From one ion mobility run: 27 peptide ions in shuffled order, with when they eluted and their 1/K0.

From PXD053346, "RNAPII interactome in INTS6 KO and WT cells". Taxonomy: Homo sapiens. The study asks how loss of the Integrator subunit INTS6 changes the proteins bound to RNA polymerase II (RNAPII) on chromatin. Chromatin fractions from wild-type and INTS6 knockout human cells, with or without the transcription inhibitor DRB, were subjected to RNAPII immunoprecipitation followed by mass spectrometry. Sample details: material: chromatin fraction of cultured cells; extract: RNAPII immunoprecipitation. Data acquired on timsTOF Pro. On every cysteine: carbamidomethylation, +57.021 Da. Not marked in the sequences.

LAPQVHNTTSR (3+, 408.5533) RT 7.1 min; 1/K0 = 0.707
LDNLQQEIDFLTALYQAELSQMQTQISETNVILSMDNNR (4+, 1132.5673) RT 43.0 min; 1/K0 = 1.227
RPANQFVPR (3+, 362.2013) RT 11.2 min; 1/K0 = 0.684
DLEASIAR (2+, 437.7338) RT 17.4 min; 1/K0 = 0.792
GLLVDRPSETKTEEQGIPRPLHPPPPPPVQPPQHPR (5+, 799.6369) RT 20.9 min; 1/K0 = 1.022
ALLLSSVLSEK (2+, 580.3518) RT 33.7 min; 1/K0 = 0.927
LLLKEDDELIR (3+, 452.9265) RT 23.7 min; 1/K0 = 0.794
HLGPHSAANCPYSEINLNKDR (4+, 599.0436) RT 15.2 min; 1/K0 = 0.905
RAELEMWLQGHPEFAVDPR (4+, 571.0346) RT 31.8 min; 1/K0 = 0.888
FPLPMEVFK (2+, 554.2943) RT 38.8 min; 1/K0 = 0.858
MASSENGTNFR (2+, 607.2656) RT 10.6 min; 1/K0 = 0.860
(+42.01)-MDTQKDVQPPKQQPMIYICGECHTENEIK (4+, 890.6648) RT 24.2 min; 1/K0 = 1.039
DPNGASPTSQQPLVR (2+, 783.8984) RT 15.6 min; 1/K0 = 1.011
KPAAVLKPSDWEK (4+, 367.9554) RT 15.4 min; 1/K0 = 0.721
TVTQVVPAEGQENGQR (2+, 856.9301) RT 14.4 min; 1/K0 = 1.002
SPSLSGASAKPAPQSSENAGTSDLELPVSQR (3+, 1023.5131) RT 22.4 min; 1/K0 = 1.010
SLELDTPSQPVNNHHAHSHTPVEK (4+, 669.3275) RT 11.6 min; 1/K0 = 0.880
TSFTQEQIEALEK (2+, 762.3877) RT 25.6 min; 1/K0 = 1.002
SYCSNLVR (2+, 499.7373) RT 14.0 min; 1/K0 = 0.817
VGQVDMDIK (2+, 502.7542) RT 17.4 min; 1/K0 = 0.833
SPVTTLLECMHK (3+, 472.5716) RT 29.5 min; 1/K0 = 0.749
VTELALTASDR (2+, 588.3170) RT 19.4 min; 1/K0 = 0.884
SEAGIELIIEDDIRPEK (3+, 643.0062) RT 34.3 min; 1/K0 = 0.911
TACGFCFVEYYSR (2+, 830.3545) RT 31.9 min; 1/K0 = 1.027
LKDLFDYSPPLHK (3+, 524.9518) RT 25.2 min; 1/K0 = 0.792
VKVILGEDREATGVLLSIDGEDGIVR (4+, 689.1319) RT 32.9 min; 1/K0 = 0.864
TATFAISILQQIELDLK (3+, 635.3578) RT 42.9 min; 1/K0 = 0.904